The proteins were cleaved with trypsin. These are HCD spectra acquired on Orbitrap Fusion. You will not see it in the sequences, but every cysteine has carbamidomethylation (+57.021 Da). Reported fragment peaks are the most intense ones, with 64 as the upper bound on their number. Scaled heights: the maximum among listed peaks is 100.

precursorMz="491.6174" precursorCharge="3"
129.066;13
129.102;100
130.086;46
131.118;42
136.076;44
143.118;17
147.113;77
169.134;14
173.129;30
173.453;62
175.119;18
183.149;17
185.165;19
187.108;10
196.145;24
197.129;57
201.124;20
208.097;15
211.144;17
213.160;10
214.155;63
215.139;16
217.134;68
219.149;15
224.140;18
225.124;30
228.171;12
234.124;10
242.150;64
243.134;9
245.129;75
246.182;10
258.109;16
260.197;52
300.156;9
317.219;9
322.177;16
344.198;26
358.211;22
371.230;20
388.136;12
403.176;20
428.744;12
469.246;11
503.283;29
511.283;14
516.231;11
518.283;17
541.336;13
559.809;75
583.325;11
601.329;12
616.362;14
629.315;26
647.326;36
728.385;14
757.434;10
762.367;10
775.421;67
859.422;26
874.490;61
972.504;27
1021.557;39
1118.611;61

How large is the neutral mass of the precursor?
1471.830 Da, i.e. (m/z − 1.00728) × 3.

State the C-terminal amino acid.
Lysine (K).

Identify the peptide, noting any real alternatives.
IQLPFVKEEELK, probability 0.99

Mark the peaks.
ion	m/z
y1-18	129.102
y1-17	130.086
y1	147.113
int. LP-28	183.149
int. LP	211.144
a2	214.155
int. EL-28	215.139
int. PF-28	217.134
b2-18	224.140
b2-17	225.124
int. VK	228.171
b2	242.150
int. EL	243.134
int. PF	245.129
y2	260.197
int. PFV	344.198
int. LPF	358.211
y3-18	371.230
int. EEE	388.136
y7-18^2	428.744
y8^2	511.283
int. KEEE	516.231
y4	518.283
y9^2	559.809
y5-18	629.315
y5	647.326
y6	775.421
y7	874.490
y8	1021.557
y9	1118.611

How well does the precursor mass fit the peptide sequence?
The deviation from the calculated m/z of 491.6168 is +1.2 ppm.

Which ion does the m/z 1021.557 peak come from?
The ion at m/z 1021.557 is y8, corresponding to the last 8 residues (FVKEEELK), charge 1+.

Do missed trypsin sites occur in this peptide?
The missed-cleavage count is 1, with no cut after K7.

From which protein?
arsenite-transporting ATPase (HMPREF0397_1651, D5REL6), residues 331 to 342.